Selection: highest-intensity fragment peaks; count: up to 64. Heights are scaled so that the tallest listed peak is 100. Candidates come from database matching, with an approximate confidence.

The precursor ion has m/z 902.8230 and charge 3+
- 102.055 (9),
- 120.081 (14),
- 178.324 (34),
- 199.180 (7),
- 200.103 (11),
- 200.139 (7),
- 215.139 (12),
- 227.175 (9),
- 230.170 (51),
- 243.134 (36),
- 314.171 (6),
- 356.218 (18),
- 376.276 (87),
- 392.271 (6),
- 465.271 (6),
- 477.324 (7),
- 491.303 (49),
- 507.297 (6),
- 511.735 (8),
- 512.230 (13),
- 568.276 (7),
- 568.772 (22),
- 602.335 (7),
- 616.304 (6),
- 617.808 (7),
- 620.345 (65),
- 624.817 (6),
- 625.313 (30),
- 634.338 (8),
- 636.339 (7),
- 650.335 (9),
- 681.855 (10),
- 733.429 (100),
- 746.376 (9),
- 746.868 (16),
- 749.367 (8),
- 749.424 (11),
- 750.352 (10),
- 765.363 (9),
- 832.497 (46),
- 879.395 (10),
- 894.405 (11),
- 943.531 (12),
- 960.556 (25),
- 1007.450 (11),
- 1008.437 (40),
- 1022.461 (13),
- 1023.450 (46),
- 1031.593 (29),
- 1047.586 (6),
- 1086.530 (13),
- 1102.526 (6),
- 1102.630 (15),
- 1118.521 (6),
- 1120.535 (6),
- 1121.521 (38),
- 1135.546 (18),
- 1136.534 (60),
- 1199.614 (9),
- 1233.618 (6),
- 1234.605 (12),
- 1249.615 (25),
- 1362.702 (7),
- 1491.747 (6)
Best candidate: [TMT6plex]-QFEMEELILELAAQVLEDK[TMT6plex] (0.90)
Formula: C116[13C]8H202N24[15N]2O38S
Calculated mass: 2705.4603 Da
Intensity explained: 52%
Bond coverage: 10 of 18
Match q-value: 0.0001
Precursor neutral mass: 2705.447 Da
Stretches of unproven order: Q1-E3, M4-E10
Fragment annotation: {"102.055": "imm E", "120.081": "imm F", "199.180": "LI-CO internal", "200.103": "AQ internal", "215.139": "EL-CO internal", "227.175": "LI internal", "230.170": "cleaved tag", "243.134": "EL internal", "314.171": "ELA internal", "356.218": "ELI internal", "376.276": "y1", "491.303": "y2", "507.297": "y7-H2O++", "602.335": "y3-H2O", "620.345": "y3", "634.338": "b3", "733.429": "y4", "832.497": "y5", "943.531": "y6-NH3", "960.556": "y6", "1031.593": "y7", "1102.630": "y8", "1491.747": "b10"}

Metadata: The sample derives from Mus musculus. The sample: strain: C57BL/6J; material: quadriceps muscle; extract: TiO2 phosphopeptide enrichment (acetyl-lysine flow-through); sex: male; mixed groups: young, aged, aged + Corylin, pooled reference. The proteins were cleaved with trypsin. The spectra were recorded on Orbitrap Fusion Lumos.